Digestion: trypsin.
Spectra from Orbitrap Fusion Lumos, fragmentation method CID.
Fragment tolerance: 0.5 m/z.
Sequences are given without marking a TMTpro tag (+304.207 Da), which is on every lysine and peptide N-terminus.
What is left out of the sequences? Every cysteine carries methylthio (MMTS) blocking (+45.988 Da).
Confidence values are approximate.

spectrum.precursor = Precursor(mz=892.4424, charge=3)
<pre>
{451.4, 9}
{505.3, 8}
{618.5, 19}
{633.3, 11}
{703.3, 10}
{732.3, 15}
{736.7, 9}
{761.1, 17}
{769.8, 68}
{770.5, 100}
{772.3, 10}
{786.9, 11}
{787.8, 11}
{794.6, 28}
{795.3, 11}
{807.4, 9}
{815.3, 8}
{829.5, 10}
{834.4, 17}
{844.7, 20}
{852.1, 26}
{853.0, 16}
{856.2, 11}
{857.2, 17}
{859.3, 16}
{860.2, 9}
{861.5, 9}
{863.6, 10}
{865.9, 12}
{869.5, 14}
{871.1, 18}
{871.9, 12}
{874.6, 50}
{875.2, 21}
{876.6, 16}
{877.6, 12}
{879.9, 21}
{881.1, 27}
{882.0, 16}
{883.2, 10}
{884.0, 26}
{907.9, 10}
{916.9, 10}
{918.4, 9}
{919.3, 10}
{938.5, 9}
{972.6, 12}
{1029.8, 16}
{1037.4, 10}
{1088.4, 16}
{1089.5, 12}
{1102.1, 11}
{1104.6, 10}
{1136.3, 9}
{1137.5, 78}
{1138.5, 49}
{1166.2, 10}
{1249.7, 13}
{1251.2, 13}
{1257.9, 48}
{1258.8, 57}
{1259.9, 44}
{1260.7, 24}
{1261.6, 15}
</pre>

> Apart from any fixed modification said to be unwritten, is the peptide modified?
No reportable modification.

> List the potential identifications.
SLLPEEDRNNVGEGEEEELGR (prob. 99%)

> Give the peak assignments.
505.3 [b2]; 618.5 [b3]; 732.3 [y6]; 794.6 [y14^2+]; 815.3 [b12^2+]; 852.1 [y15^2+]; 918.4 [y8]; 1037.4 [b16^2+]; 1104.6 [y10]; 1166.2 [b18^2+]; 1251.2 [b20^2+]

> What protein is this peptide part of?
FHF complex subunit HOOK-interacting protein 1B (FHIP1B, Q8N612), residues 596 to 616.

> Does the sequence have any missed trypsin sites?
Number missed: 1, directly after R8.

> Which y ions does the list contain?
y6, y8, y10, y14 and y15.

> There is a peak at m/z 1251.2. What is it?
The peak at m/z 1251.2 comes from b20^2+, that is, the first 20 residues (SLLPEEDRNNVGEGEEEELG), charge 2+.